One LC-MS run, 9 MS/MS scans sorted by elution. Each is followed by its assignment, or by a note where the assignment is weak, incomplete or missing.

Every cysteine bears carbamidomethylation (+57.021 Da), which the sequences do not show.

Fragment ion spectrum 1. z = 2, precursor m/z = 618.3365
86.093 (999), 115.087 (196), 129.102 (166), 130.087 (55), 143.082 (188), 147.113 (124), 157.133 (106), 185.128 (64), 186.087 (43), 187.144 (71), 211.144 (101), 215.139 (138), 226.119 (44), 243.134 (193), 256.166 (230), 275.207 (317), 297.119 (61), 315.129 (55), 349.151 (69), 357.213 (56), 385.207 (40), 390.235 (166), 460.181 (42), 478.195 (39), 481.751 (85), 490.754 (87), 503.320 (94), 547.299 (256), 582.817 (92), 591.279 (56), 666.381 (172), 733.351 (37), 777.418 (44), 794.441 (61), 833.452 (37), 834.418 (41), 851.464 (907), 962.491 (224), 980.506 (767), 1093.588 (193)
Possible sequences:
#1 AAIEGQYIDKK 0.99
Order taken from the database: none
What each peak is:
115.087: a2
129.102: y1-H2O
130.087: y1-NH3
143.082: b2
147.113: y1
157.133: int(AI-CO)
185.128: int(AI)
186.087: int(GQ)
215.139: int(IE-CO)
243.134: int(IE)
256.166: b3
275.207: y2
297.119: int(EGQ-H2O)
315.129: int(EGQ)
349.151: int(GQY)
357.213: a4
385.207: b4
390.235: y3
478.195: int(EGQY)
481.751: y8-H2O++
490.754: y8++
503.320: y4
547.299: y9++
582.817: y10++
666.381: y5
733.351: b7
777.418: y6-NH3
794.441: y6
833.452: y7-H2O
851.464: y7
962.491: y8-H2O
980.506: y8
1093.588: y9

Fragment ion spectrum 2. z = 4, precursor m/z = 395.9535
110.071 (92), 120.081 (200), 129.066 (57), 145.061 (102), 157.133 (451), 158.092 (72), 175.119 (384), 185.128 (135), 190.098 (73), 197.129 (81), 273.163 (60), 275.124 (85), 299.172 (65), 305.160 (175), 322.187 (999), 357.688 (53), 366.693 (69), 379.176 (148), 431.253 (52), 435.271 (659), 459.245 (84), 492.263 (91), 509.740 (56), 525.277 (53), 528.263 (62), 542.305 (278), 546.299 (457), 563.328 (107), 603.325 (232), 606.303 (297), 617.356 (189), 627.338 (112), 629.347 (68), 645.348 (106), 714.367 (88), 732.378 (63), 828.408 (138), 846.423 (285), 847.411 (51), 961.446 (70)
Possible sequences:
#1 ALHHSVSNN(deam)GQIFR 0.85
#2 ALHHSVSN(deam)NGQIFR 0.10
The fragments leave the site open.
Order taken from the database: A1-L2, S5-V6, I12-F13
What each peak is (best match):
110.071: immonium H
120.081: immonium F
157.133: a2
158.092: y1-NH3
175.119: y1
185.128: b2
275.124: int(HH)
299.172: int(GQI)
305.160: y2-NH3
322.187: b3
357.688: b7-H2O++
366.693: b7++
431.253: a4
435.271: y3
459.245: b4
509.740: b10++
528.263: b5-H2O
546.299: y4-NH3
563.328: y4
603.325: y5-NH3
617.356: a6
627.338: b6-H2O
645.348: b6
714.367: b7-H2O
732.378: b7
828.408: b8-H2O
846.423: b8
961.446: b9

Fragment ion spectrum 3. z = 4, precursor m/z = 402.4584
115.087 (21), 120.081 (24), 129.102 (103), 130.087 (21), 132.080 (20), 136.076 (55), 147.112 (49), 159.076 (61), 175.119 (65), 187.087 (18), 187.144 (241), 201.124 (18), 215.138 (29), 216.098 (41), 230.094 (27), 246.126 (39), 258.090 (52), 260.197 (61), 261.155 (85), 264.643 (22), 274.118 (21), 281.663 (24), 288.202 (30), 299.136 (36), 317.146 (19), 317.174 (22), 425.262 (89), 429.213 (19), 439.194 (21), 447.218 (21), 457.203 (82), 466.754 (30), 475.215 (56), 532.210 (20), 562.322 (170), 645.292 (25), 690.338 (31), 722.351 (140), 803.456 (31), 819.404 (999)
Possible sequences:
#1 SASQTVTIPCHHIR 0.99
Order taken from the database: S1-A2, S3-T5, V6-I8
What each peak is:
159.076: b2
175.119: y1
187.144: int(TI-CO)
201.124: int(TV)
215.138: int(TI)
216.098: int(SQ)
230.094: int(PC-CO)
258.090: int(PC)
281.663: y4++
288.202: y2
299.136: int(SQT-H2O)
317.146: int(SQT)
425.262: y3
447.218: a5
457.203: b5-H2O
475.215: b5
532.210: int(PCHH)
562.322: y4
645.292: int(PCHHI)
722.351: y5
819.404: y6

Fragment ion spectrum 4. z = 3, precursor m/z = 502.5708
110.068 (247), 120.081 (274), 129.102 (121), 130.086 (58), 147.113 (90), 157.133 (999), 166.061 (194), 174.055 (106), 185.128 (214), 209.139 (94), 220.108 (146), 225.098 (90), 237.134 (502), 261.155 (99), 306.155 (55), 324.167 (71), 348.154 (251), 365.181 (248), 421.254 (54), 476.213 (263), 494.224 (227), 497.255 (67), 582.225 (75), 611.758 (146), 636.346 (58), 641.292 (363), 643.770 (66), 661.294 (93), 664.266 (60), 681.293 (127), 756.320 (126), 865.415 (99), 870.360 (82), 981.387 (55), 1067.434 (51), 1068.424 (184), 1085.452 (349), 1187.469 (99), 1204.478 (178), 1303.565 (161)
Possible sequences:
#1 AIVHSQNDFEW(diox)K 0.90
Order taken from the database: A1-I2, S5-Q6
What each peak is:
120.081: immonium F
129.102: y1-H2O
130.086: y1-NH3
147.113: y1
157.133: a2
185.128: b2
209.139: int(VH-CO)
225.098: int(HS)
237.134: int(VH)
306.155: int(VHS-H2O)
324.167: int(VHS)
348.154: y2-NH3
365.181: y2
421.254: b4
476.213: y3-H2O
494.224: y3
611.758: y9++
636.346: b6
641.292: y4
661.294: y10++
756.320: y5
865.415: b8
870.360: y6
981.387: y7-NH3
1067.434: y8-H2O
1068.424: y8-NH3
1085.452: y8
1303.565: y10-H2O

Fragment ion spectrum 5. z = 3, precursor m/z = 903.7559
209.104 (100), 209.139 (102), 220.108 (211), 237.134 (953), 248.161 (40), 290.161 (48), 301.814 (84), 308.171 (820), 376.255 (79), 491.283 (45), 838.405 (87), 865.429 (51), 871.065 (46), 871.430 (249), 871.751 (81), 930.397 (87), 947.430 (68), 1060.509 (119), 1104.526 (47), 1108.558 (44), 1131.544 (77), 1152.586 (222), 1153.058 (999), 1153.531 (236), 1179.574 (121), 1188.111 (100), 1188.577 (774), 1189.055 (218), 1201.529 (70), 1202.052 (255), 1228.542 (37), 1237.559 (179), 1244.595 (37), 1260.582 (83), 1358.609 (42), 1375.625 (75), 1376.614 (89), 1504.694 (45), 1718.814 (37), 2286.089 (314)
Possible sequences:
#1 VHAPSTTEATLKDEALS(ph)EEEDKTK 0.85
Order taken from the database: V1-H2, P4-L11, K12-E20, T23-K24
What each peak is:
209.139: a2
237.134: b2
248.161: y2
290.161: b3-H2O
308.171: b3
376.255: y3
491.283: y4
947.430: y8-H3PO4
1060.509: y9-H3PO4
1108.558: b11
1131.544: y10-H3PO4
1228.542: y22-NH3++
1260.582: y11-H3PO4
1375.625: y12-H3PO4

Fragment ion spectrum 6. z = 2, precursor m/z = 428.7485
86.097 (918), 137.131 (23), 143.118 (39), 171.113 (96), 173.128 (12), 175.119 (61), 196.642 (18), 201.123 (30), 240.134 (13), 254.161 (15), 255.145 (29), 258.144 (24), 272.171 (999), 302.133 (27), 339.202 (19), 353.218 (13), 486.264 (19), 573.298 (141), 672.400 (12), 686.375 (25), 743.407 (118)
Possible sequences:
#1 IGISVDPR 0.99
Order taken from the database: V5-D6
What each peak is:
86.097: immonium L/I
143.118: a2
171.113: b2
173.128: int(IS-CO)
175.119: y1
201.123: int(IS)
240.134: int(GIS-H2O)
254.161: y2-H2O
255.145: y2-NH3
258.144: int(GIS)
272.171: y2
302.133: int(SVD)
353.218: b4-H2O
486.264: y4
573.298: y5
743.407: y7

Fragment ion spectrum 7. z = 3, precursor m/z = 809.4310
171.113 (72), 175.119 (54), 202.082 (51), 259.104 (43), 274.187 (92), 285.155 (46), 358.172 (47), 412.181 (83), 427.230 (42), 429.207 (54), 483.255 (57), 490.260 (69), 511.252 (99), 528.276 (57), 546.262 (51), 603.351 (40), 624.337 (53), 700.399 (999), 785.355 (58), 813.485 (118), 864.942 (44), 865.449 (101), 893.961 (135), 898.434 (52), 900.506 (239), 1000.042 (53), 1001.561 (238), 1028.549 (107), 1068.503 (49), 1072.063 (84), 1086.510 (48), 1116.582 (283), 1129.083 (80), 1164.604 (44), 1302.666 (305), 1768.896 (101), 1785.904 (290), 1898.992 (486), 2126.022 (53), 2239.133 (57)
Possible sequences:
#1 VANSGVLGPSNKWDTSLPLSEVR 0.99
Order taken from the database: V1-A2, S4-G5, P9-K12, S20-E21
What each peak is:
171.113: b2
175.119: y1
202.082: int(NS)
259.104: int(NSG)
274.187: y2
285.155: b3
358.172: int(NSGV)
412.181: b5-NH3
427.230: int(PSNK)
429.207: b5
490.260: y4
511.252: b6-NH3
528.276: b6
603.351: y5
624.337: b7-NH3
700.399: y6
813.485: y7
864.942: y15++
865.449: b10-NH3
900.506: y8
1001.561: y9
1116.582: y10
1302.666: y11
1768.896: y16-NH3
1785.904: y16
1898.992: y17
2239.133: y21-NH3

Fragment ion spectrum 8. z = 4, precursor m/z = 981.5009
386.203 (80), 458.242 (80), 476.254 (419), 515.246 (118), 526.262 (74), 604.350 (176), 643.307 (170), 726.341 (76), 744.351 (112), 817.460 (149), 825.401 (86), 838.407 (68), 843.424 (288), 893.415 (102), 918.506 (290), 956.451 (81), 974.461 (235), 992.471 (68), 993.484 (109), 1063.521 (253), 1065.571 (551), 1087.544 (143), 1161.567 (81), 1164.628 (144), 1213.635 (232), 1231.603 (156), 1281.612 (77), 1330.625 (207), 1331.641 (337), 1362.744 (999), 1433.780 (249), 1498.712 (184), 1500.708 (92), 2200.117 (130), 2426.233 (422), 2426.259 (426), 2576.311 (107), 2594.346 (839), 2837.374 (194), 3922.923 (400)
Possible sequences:
#1 AGKEEGATVMLGGEPAPQN(deam)GKGFYVAPTVFTNVKPTMK 0.65
#2 AGKEEGATVMLGGEPAPQNGKGFYVAPTVFTNVKPTMK picked at isotope +1 0.05
The 1 Da shift has two readings: isotope or deamidation.
What each peak is (best match):
386.203: b4
458.242: y4-H2O
476.254: y4
515.246: b5
526.262: int(PQN(deam)GK)
604.350: y5
643.307: b7
726.341: b8-H2O
744.351: b8
817.460: y7
825.401: b9-H2O
843.424: b9
918.506: y8
956.451: b10-H2O
974.461: b10
1065.571: y9
1087.544: b11
1330.625: b14
1362.744: y12
1433.780: y13
1498.712: b16
2576.311: y24-NH3

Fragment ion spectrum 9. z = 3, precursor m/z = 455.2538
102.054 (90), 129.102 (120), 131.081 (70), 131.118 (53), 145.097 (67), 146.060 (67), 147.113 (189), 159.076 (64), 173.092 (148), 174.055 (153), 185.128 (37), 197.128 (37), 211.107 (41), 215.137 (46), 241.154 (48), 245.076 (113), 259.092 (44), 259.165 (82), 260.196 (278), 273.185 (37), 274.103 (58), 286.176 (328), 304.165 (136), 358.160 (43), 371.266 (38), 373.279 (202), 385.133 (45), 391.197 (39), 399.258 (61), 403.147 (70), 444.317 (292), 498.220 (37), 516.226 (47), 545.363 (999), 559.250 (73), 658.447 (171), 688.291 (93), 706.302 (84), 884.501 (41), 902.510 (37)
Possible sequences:
#1 LW(kyn)SADEITALLK 0.90
Order taken from the database: L1-W2, D5-E6
What each peak is:
102.054: immonium E
129.102: y1-H2O
131.081: int(SA-CO)
145.097: int(TA-CO)
147.113: y1
159.076: int(SA)
173.092: int(TA)
185.128: int(AL)
197.128: int(IT-H2O)
215.137: int(IT)
245.076: int(DE)
260.196: y2
273.185: y5++
274.103: int(SAD)
286.176: int(ITA)
304.165: b2
358.160: int(DEI)
373.279: y3
391.197: b3
399.258: int(ITAL)
403.147: int(SADE)
444.317: y4
545.363: y5
559.250: b5-H2O
658.447: y6
688.291: b6-H2O
706.302: b6
884.501: y8-H2O
902.510: y8

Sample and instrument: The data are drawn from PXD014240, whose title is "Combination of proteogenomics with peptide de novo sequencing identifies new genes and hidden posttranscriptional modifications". Material from Sordaria macrospora was analysed. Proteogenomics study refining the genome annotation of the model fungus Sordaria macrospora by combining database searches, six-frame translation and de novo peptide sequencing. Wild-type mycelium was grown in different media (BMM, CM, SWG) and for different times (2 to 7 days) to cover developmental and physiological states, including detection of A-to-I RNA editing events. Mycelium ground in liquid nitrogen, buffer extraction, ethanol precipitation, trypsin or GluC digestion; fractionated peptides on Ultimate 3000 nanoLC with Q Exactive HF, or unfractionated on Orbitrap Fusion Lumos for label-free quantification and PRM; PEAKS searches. Digestion protease: trypsin.